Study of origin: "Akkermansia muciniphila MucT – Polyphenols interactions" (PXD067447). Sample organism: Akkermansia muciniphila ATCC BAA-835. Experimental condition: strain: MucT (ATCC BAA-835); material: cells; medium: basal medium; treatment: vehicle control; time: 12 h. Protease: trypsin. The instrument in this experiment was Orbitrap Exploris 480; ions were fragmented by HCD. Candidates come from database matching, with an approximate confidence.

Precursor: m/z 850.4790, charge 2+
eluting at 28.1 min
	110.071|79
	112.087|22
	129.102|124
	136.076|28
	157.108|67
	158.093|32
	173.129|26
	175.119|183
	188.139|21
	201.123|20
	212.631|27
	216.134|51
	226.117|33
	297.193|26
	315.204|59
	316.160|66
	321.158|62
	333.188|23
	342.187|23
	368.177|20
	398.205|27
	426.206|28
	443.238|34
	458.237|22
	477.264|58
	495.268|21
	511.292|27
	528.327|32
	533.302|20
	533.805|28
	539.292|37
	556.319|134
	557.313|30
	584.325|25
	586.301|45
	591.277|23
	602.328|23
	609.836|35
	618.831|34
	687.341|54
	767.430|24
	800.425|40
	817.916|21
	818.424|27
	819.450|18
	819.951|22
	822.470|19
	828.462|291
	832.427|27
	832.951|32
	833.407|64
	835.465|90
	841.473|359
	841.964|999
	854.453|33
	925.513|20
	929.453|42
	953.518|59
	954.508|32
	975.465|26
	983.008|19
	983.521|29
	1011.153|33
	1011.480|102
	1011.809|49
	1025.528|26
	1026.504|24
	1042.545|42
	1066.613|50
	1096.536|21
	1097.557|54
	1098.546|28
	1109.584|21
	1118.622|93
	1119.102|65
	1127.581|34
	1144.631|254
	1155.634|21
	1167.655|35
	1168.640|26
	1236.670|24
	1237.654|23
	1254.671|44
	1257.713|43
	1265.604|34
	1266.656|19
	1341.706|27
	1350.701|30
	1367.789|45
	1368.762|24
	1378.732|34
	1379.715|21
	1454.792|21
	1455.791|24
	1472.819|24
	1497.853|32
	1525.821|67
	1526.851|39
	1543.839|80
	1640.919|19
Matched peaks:
- imm R-NH3, 112.087
- y1-H2O, 157.108
- y1-NH3, 158.093
- internal SI-CO, 173.129
- y1, 175.119
- internal SI, 201.123
- y3-NH3, 316.160
- y3, 333.188
- b3, 342.187
- internal PSNV, 398.205
- b4-NH3, 426.206
- b4, 443.238
- b9^2+, 477.264
- a5, 528.327
- y5, 533.302
- b10^2+, 533.805
- b5-NH3, 539.292
- b5, 556.319
- b11^2+, 584.325
- b12-H2O^2+, 618.831
- p-H2O^2+, 841.473
- p-NH3^2+, 841.964
- b8, 854.453
- b9, 953.518
- b10, 1066.613
- y11, 1144.631
- b11, 1167.655
- b12-H2O, 1236.670
- b12-NH3, 1237.654
- b12, 1254.671
- y12, 1257.713
- b13, 1367.789
- b14, 1454.792
- y14-NH3, 1455.791
- y14, 1472.819
- b15, 1525.821
- y15, 1543.839
Likeliest peptide: RANTIPSNVLTSISAR
Certainty: almost certain
Modifications: none
Molecular formula: C71H126N24O24
Mass error: +3.4 ppm
Bonds covered: 13 of 15
Taxon: Akkermansia muciniphila
Observed mass: 1698.943 Da
Apparently also in the isolation window: SKVPLKDELAKGEIIELTGAPEGR (3+), giving b2 216.134, b3 315.204, y4 458.237, y7 687.341, y8 800.425, y10 1042.545, y11 1155.634, y13 1341.706